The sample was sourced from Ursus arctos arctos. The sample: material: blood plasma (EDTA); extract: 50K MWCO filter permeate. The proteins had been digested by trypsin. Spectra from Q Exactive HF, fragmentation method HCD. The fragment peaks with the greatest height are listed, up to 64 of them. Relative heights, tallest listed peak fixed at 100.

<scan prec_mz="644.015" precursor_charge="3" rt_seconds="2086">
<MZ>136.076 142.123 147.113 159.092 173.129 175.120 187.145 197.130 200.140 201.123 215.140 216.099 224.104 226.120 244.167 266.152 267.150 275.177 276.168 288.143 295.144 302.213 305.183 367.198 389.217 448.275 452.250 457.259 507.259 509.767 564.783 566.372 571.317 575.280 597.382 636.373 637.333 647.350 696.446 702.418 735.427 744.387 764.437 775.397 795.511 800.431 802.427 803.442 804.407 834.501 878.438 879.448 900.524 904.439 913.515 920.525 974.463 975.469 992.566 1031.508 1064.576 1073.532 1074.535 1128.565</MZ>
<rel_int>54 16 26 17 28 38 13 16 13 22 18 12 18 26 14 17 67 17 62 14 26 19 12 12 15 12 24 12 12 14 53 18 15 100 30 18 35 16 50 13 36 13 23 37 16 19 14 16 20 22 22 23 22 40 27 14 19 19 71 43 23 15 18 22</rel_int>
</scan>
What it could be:
1. TNNKITQLLESLPSDTR - 99%
Molecular formula: C81H140N24O30
Explained intensity: 23%
Backbone bonds with an ion: 9 of 16
Precursor neutral mass: 1929.023 Da
Identified fragments: 175.120 y1, 216.099 b2, 276.168 y2, 288.143 y5^2, 457.259 b8^2, 571.317 b5, 575.280 y5, 775.397 y7, 800.431 b7, 904.439 y8, 913.515 b8